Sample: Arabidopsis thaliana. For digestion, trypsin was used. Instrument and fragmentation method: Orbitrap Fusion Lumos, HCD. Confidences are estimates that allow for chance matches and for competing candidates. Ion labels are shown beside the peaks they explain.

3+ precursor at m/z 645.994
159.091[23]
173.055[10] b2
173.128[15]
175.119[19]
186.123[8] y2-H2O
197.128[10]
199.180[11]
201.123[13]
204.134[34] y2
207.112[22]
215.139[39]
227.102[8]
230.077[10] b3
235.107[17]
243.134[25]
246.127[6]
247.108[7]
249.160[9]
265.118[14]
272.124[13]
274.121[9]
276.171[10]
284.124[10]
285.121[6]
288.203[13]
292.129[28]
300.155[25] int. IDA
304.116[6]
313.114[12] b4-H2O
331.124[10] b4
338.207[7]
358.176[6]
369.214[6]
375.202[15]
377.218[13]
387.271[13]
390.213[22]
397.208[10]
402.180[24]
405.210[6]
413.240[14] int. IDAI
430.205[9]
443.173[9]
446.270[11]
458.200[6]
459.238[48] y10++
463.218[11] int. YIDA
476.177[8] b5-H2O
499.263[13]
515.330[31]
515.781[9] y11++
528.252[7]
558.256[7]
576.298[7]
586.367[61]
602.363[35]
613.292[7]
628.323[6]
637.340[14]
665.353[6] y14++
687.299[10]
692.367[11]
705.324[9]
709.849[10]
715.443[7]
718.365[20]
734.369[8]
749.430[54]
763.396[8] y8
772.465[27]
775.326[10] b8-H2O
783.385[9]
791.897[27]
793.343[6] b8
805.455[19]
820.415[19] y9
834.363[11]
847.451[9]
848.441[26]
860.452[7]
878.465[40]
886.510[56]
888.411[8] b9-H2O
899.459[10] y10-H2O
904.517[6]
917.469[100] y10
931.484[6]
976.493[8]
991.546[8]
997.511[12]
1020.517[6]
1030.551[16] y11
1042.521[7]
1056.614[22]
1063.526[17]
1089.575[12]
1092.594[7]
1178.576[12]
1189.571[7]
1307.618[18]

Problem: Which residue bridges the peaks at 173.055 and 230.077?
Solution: A residue mass of 57.021, that of glycine (G), matches the observed gap of 57.022.

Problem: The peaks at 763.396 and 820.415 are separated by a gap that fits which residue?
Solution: gap=57.019; residue=glycine (G); residue mass=57.021

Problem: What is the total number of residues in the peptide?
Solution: Residues: 20.

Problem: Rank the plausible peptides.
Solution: DGGTYIDAILPGGSADKTGK (prob. 0.99)
Another precursor seems to contribute: ELIFKEDGQEYAQVLR/3 at m/z 646.67, with 175.12: y1, 243.13: b2, 288.20: y2, 387.27: y3, 515.33: y4, 586.37: y5, 749.43: y6, 1178.58: y10, 1189.57: b10, 1307.62: y11